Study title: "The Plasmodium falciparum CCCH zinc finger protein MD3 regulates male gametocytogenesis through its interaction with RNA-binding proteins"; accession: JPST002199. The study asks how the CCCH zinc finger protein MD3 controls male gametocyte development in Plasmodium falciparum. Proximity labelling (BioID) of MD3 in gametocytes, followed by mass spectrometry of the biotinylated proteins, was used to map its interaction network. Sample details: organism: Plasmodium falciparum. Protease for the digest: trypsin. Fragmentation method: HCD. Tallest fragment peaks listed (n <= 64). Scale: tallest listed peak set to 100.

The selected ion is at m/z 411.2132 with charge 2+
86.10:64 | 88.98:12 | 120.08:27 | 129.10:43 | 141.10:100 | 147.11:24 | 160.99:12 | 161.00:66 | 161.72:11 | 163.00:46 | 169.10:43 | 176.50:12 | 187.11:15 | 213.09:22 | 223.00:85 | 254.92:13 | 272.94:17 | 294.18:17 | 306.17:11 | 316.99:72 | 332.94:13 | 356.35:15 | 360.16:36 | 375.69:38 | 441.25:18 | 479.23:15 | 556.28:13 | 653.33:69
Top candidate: APPDFFK
ID confidence: 99%
Modified residues: none
Elemental formula: C41H56N8O10
Theoretical neutral mass: 820.4119 Da
Explained intensity: 46%
Observed mass: 820.412 Da
Ion assignments: immonium F at 120.08 | y_1-H2O at 129.10 | a_2 at 141.10 | y_1 at 147.11 | b_2 at 169.10 | y_2 at 294.18 | internal PDF at 360.16 | y_6(2+) at 375.69 | y_3 at 441.25 | y_4 at 556.28 | y_5 at 653.33